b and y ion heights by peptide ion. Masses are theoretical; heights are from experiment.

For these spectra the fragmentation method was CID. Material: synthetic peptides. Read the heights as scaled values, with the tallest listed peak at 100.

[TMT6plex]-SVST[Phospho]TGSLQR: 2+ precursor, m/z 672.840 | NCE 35
<peaks>
• 303.178 → 5 y2;
• 317.202 → 10 b1;
• 416.262 → 22 y3;
• 503.294 → 21 y4;
• 514.742 → 1 y9²⁺;
• 560.315 → 25 y5;
• 661.363 → 100 y6;
• 684.317 → 2 b4;
• 785.364 → 2 b5;
• 842.377 → 6 y7;
• 929.409 → 7 y8;
• 1028.477 → 3 y9;
• 1042.502 → 9 b8;
• 1170.561 → 9 b9
</peaks>

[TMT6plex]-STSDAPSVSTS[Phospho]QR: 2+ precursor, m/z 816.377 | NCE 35
<peaks>
• 303.178 → 11 y2;
• 317.202 → 2 b1;
• 418.250 → 2 b2;
• 470.176 → 1 y3;
• 505.282 → 2 b3;
• 571.224 → 2 y4;
• 620.309 → 100 b4;
• 658.256 → 9 y5;
• 691.346 → 24 b5;
• 757.324 → 5 y6;
• 788.399 → 6 b6;
• 844.356 → 9 y7;
• 875.431 → 4 b7;
• 941.409 → 14 y8;
• 974.499 → 16 b8;
• 1012.446 → 31 y9;
• 1061.531 → 6 b9;
• 1127.473 → 1 y10;
• 1162.579 → 3 b10;
• 1214.505 → 2 y11;
• 1315.553 → 1 y12;
• 1457.636 → 2 b12
</peaks>

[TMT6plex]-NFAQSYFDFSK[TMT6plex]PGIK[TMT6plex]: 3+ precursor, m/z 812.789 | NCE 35
<peaks>
• 344.213 → 6 b1;
• 376.276 → 23 y1;
• 489.360 → 10 y2;
• 491.282 → 9 b2;
• 500.850 → 10 y5²⁺;
• 544.366 → 6 y6²⁺;
• 546.381 → 5 y3;
• 562.319 → 10 b3;
• 617.900 → 100 y7²⁺;
• 643.434 → 89 y4;
• 675.413 → 6 y8²⁺;
• 690.377 → 12 b4;
• 748.948 → 10 y9²⁺;
• 777.409 → 7 b5;
• 830.479 → 5 y10²⁺;
• 873.995 → 9 y11²⁺;
• 897.467 → 44 b11²⁺;
• 938.024 → 7 y12²⁺;
• 940.473 → 7 b6;
• 945.993 → 2 b12²⁺;
• 973.543 → 16 y13²⁺;
• 974.504 → 11 b13²⁺;
• 1000.692 → 4 y5;
• 1031.046 → 18 b14²⁺;
• 1047.077 → 9 y14²⁺;
• 1087.724 → 10 y6;
• 1202.568 → 45 b8;
• 1234.792 → 3 y7;
• 1349.819 → 6 y8;
• 1436.668 → 3 b10;
• 1496.888 → 2 y9;
• 1793.926 → 1 b11
</peaks>

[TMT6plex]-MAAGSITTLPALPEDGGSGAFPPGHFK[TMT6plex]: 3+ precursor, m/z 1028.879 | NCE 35
<peaks>
• 361.211 → 2 b1;
• 376.276 → 9 y1;
• 407.742 → 2 y5²⁺;
• 432.248 → 4 b2;
• 456.269 → 32 y6²⁺;
• 503.285 → 4 b3;
• 523.344 → 10 y2;
• 529.803 → 10 y7²⁺;
• 560.306 → 6 b4;
• 565.321 → 2 y8²⁺;
• 593.832 → 3 y9²⁺;
• 637.348 → 2 y10²⁺;
• 647.338 → 16 b5;
• 660.403 → 4 y3;
• 665.859 → 2 y11²⁺;
• 694.370 → 22 y12²⁺;
• 717.424 → 9 y4;
• 751.883 → 7 y13²⁺;
• 760.422 → 14 b6;
• 814.477 → 16 y5;
• 816.404 → 10 y14²⁺;
• 861.470 → 10 b7;
• 864.931 → 53 y15²⁺;
• 911.530 → 100 y6;
• 921.473 → 10 y16²⁺;
• 956.991 → 2 y17²⁺;
• 962.518 → 21 b8;
• 1005.518 → 40 y18²⁺;
• 1058.599 → 30 y7;
• 1062.060 → 3 y19²⁺;
• 1075.602 → 52 b9;
• 1112.584 → 1 y20²⁺;
• 1129.636 → 4 y8;
• 1163.107 → 3 y21²⁺;
• 1186.657 → 6 y9;
• 1243.692 → 12 b11;
• 1263.166 → 4 y23²⁺;
• 1273.689 → 3 y10;
• 1281.647 → 4 b25²⁺;
• 1291.676 → 3 y24²⁺;
• 1330.711 → 3 y11;
• 1355.181 → 5 b26²⁺;
• 1356.776 → 41 b12;
• 1387.732 → 7 y12;
• 1453.829 → 3 b13;
• 1502.759 → 3 y13;
• 1582.871 → 2 b14;
• 1631.802 → 1 y14;
• 1697.898 → 6 b15;
• 1728.854 → 27 y15
</peaks>

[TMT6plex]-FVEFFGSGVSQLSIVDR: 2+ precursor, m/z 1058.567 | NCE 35
<peaks>
• 377.239 → 41 b1;
• 389.214 → 7 y3;
• 459.256 → 1 y8²⁺;
• 476.307 → 39 b2;
• 502.298 → 7 y4;
• 589.330 → 19 y5;
• 605.350 → 99 b3;
• 702.414 → 16 y6;
• 752.418 → 73 b4;
• 756.396 → 3 y14²⁺;
• 830.473 → 16 y7;
• 870.452 → 9 y16²⁺;
• 899.486 → 64 b5;
• 917.505 → 43 y8;
• 956.508 → 31 b6;
• 1016.573 → 21 y9;
• 1043.540 → 36 b7;
• 1073.595 → 30 y10;
• 1100.561 → 27 b8;
• 1160.627 → 29 y11;
• 1199.630 → 54 b9;
• 1217.648 → 100 y12;
• 1286.662 → 17 b10;
• 1364.717 → 76 y13;
• 1414.720 → 14 b11;
• 1511.785 → 79 y14;
• 1527.804 → 26 b12;
• 1614.837 → 14 b13;
• 1640.828 → 56 y15;
• 1727.921 → 9 b14;
• 1739.896 → 44 y16;
• 1826.989 → 7 b15;
• 1942.016 → 63 b16
</peaks>